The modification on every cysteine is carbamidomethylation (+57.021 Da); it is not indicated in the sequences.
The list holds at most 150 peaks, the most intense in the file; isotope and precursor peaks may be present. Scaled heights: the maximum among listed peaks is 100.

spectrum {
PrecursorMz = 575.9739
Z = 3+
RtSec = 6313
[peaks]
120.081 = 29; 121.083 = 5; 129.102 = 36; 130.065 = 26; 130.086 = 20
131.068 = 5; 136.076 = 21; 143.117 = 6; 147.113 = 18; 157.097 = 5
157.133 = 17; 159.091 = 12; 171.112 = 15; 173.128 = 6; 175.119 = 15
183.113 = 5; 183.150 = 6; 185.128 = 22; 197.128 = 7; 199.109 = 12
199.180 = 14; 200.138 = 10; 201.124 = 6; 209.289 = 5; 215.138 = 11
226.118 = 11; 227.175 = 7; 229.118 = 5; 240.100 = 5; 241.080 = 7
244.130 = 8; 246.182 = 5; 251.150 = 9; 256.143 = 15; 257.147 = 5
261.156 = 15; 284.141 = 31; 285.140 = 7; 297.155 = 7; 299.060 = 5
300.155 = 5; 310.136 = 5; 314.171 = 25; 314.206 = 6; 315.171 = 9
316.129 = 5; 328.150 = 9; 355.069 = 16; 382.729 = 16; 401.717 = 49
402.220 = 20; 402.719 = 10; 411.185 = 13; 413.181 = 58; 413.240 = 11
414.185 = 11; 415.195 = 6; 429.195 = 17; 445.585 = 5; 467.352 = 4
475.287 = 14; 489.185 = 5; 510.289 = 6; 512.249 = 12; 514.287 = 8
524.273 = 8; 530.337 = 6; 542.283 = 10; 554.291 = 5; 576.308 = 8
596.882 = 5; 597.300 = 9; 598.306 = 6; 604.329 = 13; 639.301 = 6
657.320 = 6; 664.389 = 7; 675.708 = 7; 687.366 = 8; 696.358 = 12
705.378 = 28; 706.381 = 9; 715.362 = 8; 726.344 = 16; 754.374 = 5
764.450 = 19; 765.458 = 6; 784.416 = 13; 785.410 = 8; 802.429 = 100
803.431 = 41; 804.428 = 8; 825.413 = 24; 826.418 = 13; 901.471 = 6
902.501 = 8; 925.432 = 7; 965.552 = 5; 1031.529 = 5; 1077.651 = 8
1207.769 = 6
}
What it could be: {"LAEVPWEVPTETINK": "99%"}
Modifications: none | Molecular formula: C79H124N18O25 | Intensity explained: 52% | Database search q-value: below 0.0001 | Protein match: acetyl-CoA C-acetyltransferase (BATR1942_10390, A0ABM5LYN8) | Location: 72-86 | Organism: Bacillus atrophaeus | Residues the ladder does not order: L1-A2, W6-E7, T12-I13
Explained peaks:
- 129.102: y1-H2O
- 130.086: y1-NH3
- 147.113: y1
- 157.133: a2
- 159.091: W immonium
- 185.128: b2
- 244.130: y2-NH3
- 261.156: y2
- 300.155: int. AEV
- 314.171: b3
- 328.150: int. PTE
- 401.717: y7 2+
- 402.220: y7 2+ iso1
- 402.719: y7 2+ iso2
- 413.181: int. PWE
- 413.240: b4
- 414.185: int. PWE iso1
- 415.195: int. WEV
- 429.195: int. PTET
- 475.287: y4
- 510.289: b5
- 512.249: int. EVPW
- 542.283: int. PTETI
- 604.329: y5
- 687.366: y6-H2O
- 705.378: y6
- 706.381: y6 iso1
- 784.416: y7-H2O
- 802.429: y7
- 803.431: y7 iso1
- 804.428: y7 iso2
- 825.413: b7
- 826.418: b7 iso1

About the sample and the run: Derived from Bacillus atrophaeus ATCC 9372. Conditions of this sample: strain: ATCC 9372; material: spores; extract: SDS-PAGE single band, trypsin digest. Protease for the digest: trypsin. The instrument used was Q Exactive HF.